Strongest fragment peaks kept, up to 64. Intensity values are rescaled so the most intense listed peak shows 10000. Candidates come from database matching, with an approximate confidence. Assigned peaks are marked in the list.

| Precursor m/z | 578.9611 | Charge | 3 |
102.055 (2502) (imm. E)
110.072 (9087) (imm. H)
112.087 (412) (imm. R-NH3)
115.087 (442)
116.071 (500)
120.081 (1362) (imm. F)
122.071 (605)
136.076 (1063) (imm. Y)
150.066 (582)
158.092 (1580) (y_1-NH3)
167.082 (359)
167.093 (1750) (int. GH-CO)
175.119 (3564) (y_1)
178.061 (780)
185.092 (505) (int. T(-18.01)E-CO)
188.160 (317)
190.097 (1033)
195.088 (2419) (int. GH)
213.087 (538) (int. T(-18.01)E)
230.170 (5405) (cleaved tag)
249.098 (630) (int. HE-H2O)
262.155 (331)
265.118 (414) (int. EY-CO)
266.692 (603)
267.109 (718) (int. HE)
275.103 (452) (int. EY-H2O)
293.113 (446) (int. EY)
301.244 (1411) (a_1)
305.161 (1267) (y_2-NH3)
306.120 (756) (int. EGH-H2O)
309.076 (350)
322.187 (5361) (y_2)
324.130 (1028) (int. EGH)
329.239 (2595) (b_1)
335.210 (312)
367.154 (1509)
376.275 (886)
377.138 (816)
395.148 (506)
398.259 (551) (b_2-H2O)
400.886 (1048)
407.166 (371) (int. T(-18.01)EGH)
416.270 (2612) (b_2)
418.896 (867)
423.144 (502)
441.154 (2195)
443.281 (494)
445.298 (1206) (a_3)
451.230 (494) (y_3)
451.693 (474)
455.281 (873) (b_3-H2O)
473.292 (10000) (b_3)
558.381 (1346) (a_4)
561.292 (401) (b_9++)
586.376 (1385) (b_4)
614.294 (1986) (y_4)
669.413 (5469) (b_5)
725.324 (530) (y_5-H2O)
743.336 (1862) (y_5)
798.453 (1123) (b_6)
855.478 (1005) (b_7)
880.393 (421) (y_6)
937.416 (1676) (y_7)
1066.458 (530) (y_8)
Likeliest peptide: (+229.16)-VSGLT(-18.01)EGHEYEFR
Confidence: 90%
Modified residues: a TMT 6/10/11-plex tag on the N-terminus and dehydration on T5
Calculated monoisotopic mass: 1733.8576 Da
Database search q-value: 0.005
Source protein: Titin (Ttn, A2ASS6)
Taxon: Mus musculus
Neutral mass: 1733.861 Da
Residues the ladder does not order: none

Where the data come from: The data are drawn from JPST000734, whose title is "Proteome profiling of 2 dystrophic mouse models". Organism of origin: Mus musculus. The sample: strain: C57BL/6 background; material: tibialis anterior muscle; health: mixed: healthy and Duchenne muscular dystrophy models; multiplexed genotypes: wild type, mdx, mdx52 (3 mice each); fraction: IEF fraction 65. The digest was prepared with trypsin. Fragmentation: HCD; instrument: Q Exactive.